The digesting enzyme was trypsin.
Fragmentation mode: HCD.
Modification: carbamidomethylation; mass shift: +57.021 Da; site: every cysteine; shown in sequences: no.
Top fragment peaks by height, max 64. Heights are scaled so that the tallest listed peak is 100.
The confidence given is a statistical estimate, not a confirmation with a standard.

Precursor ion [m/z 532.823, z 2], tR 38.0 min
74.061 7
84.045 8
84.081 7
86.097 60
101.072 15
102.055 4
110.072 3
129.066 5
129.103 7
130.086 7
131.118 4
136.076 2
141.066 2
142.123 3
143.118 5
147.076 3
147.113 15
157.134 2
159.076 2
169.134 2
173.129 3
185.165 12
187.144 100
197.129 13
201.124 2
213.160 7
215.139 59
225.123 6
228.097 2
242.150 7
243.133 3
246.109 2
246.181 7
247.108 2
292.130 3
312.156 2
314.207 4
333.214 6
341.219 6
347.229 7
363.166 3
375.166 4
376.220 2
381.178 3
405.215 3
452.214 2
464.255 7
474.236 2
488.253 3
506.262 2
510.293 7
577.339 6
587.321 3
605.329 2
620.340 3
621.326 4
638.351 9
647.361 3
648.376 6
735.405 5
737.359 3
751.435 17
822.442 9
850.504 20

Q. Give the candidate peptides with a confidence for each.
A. TLVIQYTVK (prob. 0.99)

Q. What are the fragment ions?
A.
ion	m/z
y1	147.113
y2	246.181
y3	347.229
y4	510.293
y5	638.351
y6	751.435
y6^2	376.220
y7	850.504
b2	215.139
b3	314.207
y1-18	129.103
y1-17	130.086
y5-18	620.340
y5-17	621.326
b2-18	197.129
a1	74.061
a2	187.144
int TV-28	173.129
int LV-28	185.165
int TV	201.124
int LV	213.160
int IQ	242.150
int QY	292.130
int VIQ	341.219
int IQY	405.215
int IQYT	506.262
Q-17 immonium	84.045
K-17 immonium	84.081
L/I immonium	86.097
Q immonium	101.072
Y immonium	136.076
Probable second peptide in the scan: ELSSALMSVK (2+), giving b2 243.133, y3 333.214, y4 464.255, y5 577.339, y6 648.376, y7 735.405, y8 822.442